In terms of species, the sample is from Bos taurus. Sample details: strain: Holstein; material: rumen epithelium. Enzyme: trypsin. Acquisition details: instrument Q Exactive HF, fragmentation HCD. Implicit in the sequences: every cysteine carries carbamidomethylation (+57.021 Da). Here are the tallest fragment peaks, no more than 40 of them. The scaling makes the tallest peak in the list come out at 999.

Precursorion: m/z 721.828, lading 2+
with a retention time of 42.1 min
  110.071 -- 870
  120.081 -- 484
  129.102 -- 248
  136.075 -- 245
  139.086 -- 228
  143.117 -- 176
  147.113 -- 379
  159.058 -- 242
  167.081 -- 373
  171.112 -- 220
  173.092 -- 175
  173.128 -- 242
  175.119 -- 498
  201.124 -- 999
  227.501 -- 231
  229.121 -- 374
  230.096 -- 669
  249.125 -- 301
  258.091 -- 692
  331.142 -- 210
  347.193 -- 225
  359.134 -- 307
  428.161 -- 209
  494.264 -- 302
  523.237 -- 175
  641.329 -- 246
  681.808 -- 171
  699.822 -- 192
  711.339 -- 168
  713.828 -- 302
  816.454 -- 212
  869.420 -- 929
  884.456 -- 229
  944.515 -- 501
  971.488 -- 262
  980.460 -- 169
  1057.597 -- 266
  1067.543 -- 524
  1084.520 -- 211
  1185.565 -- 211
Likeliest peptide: [+26.0157]-CATSQPMFFAEK
Certainty: 80%
Close rivals: anything else - 20%
Precursor neutral mass: 1441.641 Da
Annotation: imm(F) 120.08; y1-18 129.10; y1 147.11; a1 159.06; internal-AT 173.09; a2 230.10; b2 258.09; a3 331.14; y3 347.19; b3 359.13; b4-18 428.16; y4 494.26; internal-PMFF 523.24; y5 641.33; y7 869.42; y8-17 980.46; y9 1084.52; y10 1185.57